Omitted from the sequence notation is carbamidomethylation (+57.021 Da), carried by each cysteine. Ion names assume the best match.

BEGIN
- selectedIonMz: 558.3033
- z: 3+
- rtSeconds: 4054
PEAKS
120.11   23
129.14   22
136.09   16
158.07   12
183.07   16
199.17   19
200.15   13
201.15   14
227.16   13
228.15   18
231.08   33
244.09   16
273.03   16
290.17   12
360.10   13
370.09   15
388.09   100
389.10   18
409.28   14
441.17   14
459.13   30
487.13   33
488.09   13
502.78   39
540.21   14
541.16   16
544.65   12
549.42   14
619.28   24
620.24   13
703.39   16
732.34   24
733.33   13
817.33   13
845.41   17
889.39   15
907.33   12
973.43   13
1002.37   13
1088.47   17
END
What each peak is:
y3^2 +WKK: 231.08
y5 +SA: 619.28
y6 +I: 732.34
y7 +I: 845.41
y8^2 +A: 459.13
y9 +G: 973.43
y9^2: 487.13
y10 +D: 1088.47
y10^2: 544.65
b2 +LN: 228.15
b7-H2O^2: 370.09
y5 M+1: 620.24
y6 M+1: 733.33
Sequence: LNEDIDGAIISAWKK
Reliability: 99%
Molecular formula: C75H121N19O24
Calculated mass: 1671.8832 Da
Share of listed intensity explained: 34%
Backbone bonds with an ion: 8 of 14
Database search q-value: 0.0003
Protein match: Alanine--tRNA ligase (A0A913XWS2)
Position in protein: 797-811
Protein's organism: Exaiptasia diaphana
Precursor neutral mass: 1671.888 Da

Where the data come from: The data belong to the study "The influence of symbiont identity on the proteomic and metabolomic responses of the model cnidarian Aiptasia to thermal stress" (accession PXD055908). The sample material stems from Exaiptasia diaphana. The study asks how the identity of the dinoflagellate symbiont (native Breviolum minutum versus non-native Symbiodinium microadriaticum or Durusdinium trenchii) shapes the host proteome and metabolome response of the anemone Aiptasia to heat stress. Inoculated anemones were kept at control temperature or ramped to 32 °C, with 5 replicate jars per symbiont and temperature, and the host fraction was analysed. Conditions of this sample: material: host tissue fraction (symbionts removed). Digestion of the proteins employed trypsin. The fragmentation method was HCD, and the measurements were made on Orbitrap Fusion Lumos. Fragments were measured at unit resolution, so match them within 0.5 m/z.